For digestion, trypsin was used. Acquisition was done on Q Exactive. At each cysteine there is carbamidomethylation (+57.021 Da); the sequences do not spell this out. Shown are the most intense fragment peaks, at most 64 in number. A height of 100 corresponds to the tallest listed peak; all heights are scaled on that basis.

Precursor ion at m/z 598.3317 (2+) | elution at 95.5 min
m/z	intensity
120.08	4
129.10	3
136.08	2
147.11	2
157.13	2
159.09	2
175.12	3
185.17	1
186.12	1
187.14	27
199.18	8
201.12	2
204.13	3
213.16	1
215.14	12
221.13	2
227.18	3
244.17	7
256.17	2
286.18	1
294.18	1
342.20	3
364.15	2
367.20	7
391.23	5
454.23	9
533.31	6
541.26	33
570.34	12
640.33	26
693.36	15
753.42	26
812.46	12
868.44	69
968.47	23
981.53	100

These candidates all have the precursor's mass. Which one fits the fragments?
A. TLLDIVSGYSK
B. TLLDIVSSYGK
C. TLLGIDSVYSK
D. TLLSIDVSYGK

TLLDIVSSYGK (B). Number of matched b and y ions: 8 for A, 10 for B, 4 for C and 7 for D.

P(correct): 0.99
Peak assignments:
y1-H2O	129.10
imm Y	136.08
y1	147.11
internal IV-CO	185.17
y2-H2O	186.12
a2	187.14
internal LL-CO	199.18
y2	204.13
internal IV	213.16
b2	215.14
internal LL	227.18
internal LLD	342.20
y3	367.20
y4	454.23
y5	541.26
y6	640.33
y7	753.42
y8	868.44
y9	981.53